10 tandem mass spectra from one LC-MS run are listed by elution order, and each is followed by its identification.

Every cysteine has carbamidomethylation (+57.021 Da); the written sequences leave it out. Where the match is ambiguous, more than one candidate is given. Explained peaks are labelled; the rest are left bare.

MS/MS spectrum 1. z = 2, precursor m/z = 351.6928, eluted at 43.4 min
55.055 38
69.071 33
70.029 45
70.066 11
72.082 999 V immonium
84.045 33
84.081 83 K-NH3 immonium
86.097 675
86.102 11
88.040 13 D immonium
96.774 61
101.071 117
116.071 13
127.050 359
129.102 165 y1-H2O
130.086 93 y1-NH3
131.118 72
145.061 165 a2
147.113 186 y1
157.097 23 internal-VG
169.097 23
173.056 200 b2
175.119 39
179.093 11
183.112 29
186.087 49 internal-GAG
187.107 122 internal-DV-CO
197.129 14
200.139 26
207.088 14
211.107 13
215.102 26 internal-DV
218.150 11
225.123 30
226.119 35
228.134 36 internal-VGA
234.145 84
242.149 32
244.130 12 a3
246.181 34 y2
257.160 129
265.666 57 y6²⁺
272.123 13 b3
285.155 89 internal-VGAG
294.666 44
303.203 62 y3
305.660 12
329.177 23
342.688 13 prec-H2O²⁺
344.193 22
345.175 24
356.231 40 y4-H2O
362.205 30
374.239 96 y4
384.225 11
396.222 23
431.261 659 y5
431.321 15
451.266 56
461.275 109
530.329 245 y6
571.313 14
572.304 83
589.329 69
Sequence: GDVGAGVK, almost certain, 99%
Modifications: none; Formula: C29H51N9O11; Measured neutral mass: 701.371 Da

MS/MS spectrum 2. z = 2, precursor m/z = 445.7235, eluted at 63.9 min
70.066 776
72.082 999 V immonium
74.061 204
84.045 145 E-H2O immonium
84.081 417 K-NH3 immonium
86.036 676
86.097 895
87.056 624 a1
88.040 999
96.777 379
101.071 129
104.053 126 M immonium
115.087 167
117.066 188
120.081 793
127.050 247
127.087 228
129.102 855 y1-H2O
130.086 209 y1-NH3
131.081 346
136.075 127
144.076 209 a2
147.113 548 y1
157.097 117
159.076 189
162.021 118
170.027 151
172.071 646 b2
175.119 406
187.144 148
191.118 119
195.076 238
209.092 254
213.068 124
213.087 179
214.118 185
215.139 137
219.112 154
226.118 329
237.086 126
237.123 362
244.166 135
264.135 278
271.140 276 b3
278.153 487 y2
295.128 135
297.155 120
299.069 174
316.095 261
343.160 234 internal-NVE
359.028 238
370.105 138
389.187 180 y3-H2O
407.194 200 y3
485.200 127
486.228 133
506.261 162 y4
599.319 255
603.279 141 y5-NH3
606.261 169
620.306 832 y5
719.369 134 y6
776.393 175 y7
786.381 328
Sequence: NGVNVEMK, almost certain, 99%
Modifications: none; Formula: C36H63N11O13S; Measured neutral mass: 889.432 Da

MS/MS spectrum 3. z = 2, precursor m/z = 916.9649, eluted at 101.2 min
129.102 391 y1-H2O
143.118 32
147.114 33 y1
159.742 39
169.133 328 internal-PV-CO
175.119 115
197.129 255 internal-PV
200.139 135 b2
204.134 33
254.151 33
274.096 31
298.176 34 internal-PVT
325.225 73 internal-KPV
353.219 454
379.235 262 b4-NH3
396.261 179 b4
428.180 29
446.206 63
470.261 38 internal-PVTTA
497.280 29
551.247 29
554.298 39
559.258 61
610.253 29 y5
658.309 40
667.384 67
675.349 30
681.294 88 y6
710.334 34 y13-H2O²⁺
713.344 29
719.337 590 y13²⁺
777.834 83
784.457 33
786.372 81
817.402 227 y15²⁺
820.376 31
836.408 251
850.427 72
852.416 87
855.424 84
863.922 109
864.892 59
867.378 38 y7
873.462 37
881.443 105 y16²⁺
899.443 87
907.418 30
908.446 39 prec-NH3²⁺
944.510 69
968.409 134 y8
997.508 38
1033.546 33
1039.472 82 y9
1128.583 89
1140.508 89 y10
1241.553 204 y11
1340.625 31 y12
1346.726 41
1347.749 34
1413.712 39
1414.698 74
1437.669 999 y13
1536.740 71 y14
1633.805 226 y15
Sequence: AKPVPVTTATWACSTDK, almost certain, 99%
Modifications: only the fixed ones; Formula: C80H129N21O26S; Measured neutral mass: 1831.915 Da

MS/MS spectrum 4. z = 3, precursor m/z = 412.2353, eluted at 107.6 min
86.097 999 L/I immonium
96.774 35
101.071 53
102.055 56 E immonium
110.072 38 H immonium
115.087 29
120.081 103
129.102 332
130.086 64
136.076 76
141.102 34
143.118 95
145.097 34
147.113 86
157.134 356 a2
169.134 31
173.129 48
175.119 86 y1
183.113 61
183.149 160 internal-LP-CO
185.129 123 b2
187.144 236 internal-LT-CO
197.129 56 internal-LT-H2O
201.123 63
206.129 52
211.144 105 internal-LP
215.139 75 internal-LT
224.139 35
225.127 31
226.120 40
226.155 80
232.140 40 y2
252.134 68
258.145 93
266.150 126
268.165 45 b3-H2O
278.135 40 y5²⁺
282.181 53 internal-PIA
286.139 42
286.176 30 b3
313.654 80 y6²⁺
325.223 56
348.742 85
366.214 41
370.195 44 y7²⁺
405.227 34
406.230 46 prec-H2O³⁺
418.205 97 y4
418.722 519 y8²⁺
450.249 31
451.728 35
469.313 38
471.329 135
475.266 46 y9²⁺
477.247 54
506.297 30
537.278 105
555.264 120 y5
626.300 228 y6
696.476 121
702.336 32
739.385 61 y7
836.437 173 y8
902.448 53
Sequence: ALTLPIAHGEGR, almost certain, 99%
Modifications: none; Formula: C54H91N17O16; Measured neutral mass: 1233.684 Da

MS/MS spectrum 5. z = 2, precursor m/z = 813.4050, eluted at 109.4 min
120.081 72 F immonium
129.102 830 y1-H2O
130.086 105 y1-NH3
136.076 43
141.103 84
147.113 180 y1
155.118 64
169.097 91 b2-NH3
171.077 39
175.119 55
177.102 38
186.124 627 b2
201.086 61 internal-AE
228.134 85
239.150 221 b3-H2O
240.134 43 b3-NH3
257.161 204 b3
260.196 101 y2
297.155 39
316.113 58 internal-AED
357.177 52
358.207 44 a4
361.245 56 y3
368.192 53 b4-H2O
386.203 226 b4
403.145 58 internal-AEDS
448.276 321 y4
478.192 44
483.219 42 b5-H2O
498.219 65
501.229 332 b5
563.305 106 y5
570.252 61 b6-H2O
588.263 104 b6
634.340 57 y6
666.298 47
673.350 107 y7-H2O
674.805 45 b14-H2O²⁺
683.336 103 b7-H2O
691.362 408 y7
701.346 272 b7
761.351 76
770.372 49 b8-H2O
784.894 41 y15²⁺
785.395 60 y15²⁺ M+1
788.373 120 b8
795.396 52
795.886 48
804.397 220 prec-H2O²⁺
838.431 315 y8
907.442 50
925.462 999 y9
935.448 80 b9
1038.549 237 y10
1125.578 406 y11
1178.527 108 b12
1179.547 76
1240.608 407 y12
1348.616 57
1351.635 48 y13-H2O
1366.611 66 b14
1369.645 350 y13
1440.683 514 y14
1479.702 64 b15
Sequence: GKAEDSISFGADSTLK, almost certain, 99%
Modifications: none; Formula: C69H112N18O27; Measured neutral mass: 1624.795 Da

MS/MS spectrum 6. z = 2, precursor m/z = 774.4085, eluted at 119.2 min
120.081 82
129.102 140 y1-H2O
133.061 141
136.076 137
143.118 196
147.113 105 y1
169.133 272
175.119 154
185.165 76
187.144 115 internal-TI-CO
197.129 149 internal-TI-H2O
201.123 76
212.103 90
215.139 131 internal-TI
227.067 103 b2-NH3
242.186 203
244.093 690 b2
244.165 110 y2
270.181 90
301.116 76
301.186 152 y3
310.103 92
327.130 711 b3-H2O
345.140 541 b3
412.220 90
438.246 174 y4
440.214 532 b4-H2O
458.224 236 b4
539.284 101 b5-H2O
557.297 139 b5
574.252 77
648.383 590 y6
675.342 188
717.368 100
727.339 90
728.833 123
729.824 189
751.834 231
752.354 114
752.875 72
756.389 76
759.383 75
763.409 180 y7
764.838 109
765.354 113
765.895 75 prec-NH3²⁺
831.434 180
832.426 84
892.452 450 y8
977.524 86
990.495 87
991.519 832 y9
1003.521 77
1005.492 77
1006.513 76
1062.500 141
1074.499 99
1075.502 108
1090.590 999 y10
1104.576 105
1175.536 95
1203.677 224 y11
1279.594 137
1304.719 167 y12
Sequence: DQTIVVEDPIHGPK, almost certain, 99%
Modifications: none; Formula: C68H110N18O23; Measured neutral mass: 1546.802 Da

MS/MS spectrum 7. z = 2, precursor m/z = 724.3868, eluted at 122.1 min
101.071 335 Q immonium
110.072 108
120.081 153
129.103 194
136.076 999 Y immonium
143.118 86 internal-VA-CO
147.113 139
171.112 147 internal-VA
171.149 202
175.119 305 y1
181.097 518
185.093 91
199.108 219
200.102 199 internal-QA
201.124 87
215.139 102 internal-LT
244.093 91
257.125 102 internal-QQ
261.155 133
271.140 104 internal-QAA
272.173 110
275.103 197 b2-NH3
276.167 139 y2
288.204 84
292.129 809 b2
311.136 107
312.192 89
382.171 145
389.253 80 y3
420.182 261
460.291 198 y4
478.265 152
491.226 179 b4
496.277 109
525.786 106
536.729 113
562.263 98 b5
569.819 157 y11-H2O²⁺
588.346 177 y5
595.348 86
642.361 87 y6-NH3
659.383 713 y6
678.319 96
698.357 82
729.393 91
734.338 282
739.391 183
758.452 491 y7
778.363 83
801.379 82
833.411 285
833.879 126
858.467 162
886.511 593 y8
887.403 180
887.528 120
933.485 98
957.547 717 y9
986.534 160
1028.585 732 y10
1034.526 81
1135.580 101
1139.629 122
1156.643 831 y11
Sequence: YQQAAQVAQALTR, almost certain, 99%
Modifications: none; Formula: C62H102N20O20; Measured neutral mass: 1446.759 Da

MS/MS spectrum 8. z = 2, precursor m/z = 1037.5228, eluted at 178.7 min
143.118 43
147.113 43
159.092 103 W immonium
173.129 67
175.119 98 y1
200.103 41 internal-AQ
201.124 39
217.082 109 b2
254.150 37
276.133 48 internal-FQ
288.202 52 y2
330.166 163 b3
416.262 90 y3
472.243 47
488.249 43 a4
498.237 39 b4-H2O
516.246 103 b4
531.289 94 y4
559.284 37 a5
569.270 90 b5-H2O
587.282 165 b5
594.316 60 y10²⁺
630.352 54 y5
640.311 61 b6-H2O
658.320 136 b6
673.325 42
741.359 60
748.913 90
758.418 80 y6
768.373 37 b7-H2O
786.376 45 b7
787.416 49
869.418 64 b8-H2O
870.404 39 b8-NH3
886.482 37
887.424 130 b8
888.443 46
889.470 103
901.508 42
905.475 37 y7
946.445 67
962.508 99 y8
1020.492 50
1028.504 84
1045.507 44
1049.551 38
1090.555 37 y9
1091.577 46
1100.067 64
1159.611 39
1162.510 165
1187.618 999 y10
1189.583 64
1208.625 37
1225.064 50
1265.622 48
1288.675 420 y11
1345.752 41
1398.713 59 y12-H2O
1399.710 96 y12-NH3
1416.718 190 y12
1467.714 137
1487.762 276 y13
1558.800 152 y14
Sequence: SELWAAQTPQGFQVDQLR, almost certain, 99%
Modifications: none; Formula: C92H140N26O29; Measured neutral mass: 2073.031 Da

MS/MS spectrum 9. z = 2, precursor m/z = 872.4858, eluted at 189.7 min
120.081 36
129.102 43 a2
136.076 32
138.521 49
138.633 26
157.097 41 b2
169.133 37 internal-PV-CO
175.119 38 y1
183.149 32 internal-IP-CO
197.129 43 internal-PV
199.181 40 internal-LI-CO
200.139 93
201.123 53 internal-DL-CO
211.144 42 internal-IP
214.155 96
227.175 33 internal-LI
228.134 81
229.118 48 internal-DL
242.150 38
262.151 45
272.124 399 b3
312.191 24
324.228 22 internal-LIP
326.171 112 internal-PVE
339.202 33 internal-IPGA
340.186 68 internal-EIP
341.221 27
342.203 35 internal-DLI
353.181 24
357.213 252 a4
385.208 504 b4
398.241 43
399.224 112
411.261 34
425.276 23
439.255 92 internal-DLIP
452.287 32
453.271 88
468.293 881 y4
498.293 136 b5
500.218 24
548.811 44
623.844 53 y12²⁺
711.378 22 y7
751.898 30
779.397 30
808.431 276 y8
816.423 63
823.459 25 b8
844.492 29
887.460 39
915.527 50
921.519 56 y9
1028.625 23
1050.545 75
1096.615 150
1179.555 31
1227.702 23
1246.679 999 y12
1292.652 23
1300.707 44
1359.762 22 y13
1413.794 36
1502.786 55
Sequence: GVDLIPVEIPGADPPVR, almost certain, 99%
Modifications: none; Formula: C79H130N20O24; Measured neutral mass: 1742.957 Da

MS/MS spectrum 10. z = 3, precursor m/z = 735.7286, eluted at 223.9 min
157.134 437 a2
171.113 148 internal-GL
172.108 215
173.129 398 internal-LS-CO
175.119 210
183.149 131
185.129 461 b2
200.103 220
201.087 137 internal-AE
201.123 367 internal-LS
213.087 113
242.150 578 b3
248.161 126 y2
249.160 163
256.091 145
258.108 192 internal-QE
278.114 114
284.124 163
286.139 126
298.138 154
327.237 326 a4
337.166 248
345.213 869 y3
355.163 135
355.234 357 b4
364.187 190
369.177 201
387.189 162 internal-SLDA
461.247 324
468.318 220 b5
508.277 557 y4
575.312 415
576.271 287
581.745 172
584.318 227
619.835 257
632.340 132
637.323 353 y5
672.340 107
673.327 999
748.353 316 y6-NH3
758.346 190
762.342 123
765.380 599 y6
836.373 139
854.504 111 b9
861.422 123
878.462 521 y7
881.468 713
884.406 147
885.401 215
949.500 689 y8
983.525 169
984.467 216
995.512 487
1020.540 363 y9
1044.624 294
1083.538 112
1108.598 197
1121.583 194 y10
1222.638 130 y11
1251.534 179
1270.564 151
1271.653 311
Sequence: LAGLLSLDAETTAALQEYPTK, almost certain, 99%
Modifications: none; Formula: C98H161N23O34; Measured neutral mass: 2204.164 Da

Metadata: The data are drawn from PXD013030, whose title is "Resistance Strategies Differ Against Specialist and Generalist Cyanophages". Conditions of this sample: organism: Synechococcus; treatment: cyanophage infection. The proteins had been digested by trypsin. Spectra from Q Exactive, fragmentation method HCD.